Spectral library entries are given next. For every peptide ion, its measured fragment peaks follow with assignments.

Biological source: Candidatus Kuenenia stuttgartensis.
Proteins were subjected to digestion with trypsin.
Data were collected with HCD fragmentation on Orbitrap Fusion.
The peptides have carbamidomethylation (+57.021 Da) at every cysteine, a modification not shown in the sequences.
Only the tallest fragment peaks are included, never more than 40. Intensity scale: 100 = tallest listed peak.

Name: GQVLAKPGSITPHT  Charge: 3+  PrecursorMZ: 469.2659
x=120.081 y=11.3
x=129.067 y=11.7 label=y2++
x=129.103 y=100.0
x=136.076 y=6.6
x=139.368 y=6.1
x=141.067 y=7.8
x=152.035 y=14.0
x=157.134 y=6.2
x=158.571 y=6.2
x=160.043 y=6.6
x=169.062 y=39.5 label=b2-NH3+
x=173.129 y=16.8
x=173.470 y=6.2
x=178.054 y=40.9
x=182.035 y=5.9
x=183.114 y=9.3
x=185.166 y=12.1 label=internal VL-CO
x=186.088 y=70.7 label=b2+
x=200.140 y=38.0 label=internal AK
x=210.027 y=12.2
x=213.161 y=14.8 label=internal VL
x=217.135 y=6.1
x=235.120 y=20.7 label=internal PH
x=240.135 y=7.1
x=257.126 y=13.6 label=y2+
x=285.157 y=8.9 label=b3+
x=336.168 y=17.3 label=y3-H2O+
x=354.179 y=41.3 label=y3+
x=396.208 y=5.9 label=y8-H2O++
x=405.213 y=11.3 label=y8++
x=455.227 y=6.6 label=y4+
x=456.248 y=6.8 label=internal PGSIT
x=530.260 y=14.8
x=590.299 y=9.2
x=601.297 y=7.2
x=690.361 y=6.0
x=712.366 y=7.0 label=y7+
x=738.370 y=11.3
x=791.408 y=11.3 label=y8-H2O+
x=809.419 y=76.4 label=y8+
Assignment confidence: 99%